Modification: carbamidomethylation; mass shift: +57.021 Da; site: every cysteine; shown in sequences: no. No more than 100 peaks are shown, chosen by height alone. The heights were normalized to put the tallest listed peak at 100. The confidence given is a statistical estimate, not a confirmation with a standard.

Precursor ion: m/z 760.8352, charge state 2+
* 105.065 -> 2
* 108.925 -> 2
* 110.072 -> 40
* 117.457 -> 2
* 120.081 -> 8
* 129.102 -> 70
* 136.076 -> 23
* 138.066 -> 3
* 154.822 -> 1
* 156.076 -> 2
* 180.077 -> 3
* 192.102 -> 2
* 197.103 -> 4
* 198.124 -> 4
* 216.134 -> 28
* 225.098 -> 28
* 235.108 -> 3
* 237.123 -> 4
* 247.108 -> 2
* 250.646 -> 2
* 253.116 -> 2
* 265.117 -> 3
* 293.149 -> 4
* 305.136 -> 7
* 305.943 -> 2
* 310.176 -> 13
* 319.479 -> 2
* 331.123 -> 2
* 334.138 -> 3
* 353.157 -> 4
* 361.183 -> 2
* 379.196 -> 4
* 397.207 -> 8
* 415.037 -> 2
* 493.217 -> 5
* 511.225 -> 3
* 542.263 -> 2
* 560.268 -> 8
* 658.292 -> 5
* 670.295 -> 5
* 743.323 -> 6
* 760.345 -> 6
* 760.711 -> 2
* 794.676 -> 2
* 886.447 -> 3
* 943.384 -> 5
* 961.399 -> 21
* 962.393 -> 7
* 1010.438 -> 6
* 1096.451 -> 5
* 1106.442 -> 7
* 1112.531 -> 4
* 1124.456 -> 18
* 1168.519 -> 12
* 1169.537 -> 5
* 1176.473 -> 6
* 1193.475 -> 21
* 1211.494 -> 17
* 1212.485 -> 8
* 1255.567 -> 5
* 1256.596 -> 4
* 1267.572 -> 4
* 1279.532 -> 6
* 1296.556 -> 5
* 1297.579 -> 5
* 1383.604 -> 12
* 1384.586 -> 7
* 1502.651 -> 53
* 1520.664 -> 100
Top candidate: HSQGTFTSDYSKY
Estimated confidence: near certain, 99%
Also possible: nothing close
Modifications: none | Theoretical neutral mass: 1519.6579 Da | Share of listed intensity explained: 63% | Bonds covered: 9 of 12 | Neutral mass: 1519.656 Da | Order not fixed by the main ion series: G4-T5, T7-D9
Fragment ions: {"110.072": "imm H", "120.081": "imm F", "136.076": "imm Y", "197.103": "a2", "198.124": "int. SK-H2O", "216.134": "int. SK", "225.098": "b2", "293.149": "y2-NH3", "310.176": "y2", "353.157": "b3", "379.196": "y3-H2O", "397.207": "y3", "493.217": "b5-H2O", "511.225": "b5", "542.263": "y4-H2O", "560.268": "y4", "658.292": "b6", "670.295": "b12^2+", "943.384": "b9-H2O", "961.399": "b9", "1010.438": "y8", "1106.442": "b10-H2O", "1124.456": "b10", "1168.519": "y10", "1193.475": "b11-H2O", "1211.494": "b11", "1279.532": "y11-NH3", "1296.556": "y11", "1383.604": "y12", "1520.664": "precursor"}

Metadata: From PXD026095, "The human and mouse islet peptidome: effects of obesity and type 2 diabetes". Species listed for the study: Homo sapiens and Mus musculus. The peptides under study were measured in the absence of a protease digestion step. Spectra were acquired on Q Exactive.